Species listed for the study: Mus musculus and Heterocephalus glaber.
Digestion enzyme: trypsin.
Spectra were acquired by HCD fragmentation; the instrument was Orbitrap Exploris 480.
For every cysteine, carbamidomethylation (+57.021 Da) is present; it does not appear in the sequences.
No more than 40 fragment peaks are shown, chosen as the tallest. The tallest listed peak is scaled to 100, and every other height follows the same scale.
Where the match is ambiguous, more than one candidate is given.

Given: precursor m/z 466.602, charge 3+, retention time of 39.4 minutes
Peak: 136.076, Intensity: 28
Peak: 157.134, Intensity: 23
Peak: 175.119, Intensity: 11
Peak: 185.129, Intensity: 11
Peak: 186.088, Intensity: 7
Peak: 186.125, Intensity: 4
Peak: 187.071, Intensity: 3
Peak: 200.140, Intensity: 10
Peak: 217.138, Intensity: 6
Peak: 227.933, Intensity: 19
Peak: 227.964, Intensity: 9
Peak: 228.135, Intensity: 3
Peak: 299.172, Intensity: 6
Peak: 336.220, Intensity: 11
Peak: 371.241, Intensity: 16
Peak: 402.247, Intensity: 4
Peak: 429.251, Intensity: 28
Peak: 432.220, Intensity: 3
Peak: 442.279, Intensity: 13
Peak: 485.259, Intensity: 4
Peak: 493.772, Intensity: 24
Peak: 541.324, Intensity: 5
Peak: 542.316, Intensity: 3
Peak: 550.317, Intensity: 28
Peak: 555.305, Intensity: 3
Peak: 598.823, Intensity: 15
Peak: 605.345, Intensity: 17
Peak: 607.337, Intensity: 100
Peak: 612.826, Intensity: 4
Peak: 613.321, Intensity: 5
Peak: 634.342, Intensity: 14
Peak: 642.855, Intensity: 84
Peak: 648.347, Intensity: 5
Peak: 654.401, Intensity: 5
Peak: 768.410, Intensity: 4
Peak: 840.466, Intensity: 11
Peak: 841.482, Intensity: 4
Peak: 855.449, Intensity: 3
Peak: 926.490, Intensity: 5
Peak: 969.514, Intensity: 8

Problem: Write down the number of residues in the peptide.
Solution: The peptide has 12 residues.

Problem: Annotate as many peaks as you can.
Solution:
157.134 a2
175.119 y1
185.129 b2
186.088 int AN
187.071 int EG
200.140 int NL-CO
228.135 int NL
299.172 b3
336.220 y5²⁺
402.247 y3
429.251 y7²⁺
485.259 y8-NH3²⁺
493.772 y8²⁺
541.324 y4-NH3
550.317 y9²⁺
598.823 y10-NH3²⁺
607.337 y10²⁺
634.342 y11-NH3²⁺
642.855 y11²⁺
654.401 y5-NH3
840.466 y7-NH3
969.514 y8-NH3

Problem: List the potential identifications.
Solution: LANLEGEIRNLR [99%]

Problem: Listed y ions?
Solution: y1, y3, y5, y7, y8, y9, y10 and y11.

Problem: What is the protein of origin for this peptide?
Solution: Mannan-binding protein (LOC101716245, A0AAX6Q6C1, Heterocephalus glaber), residues 106 to 117.

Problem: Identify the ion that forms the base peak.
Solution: m/z 607.337 is assigned as y10²⁺, that is, the last 10 residues (NLEGEIRNLR), charge 2+.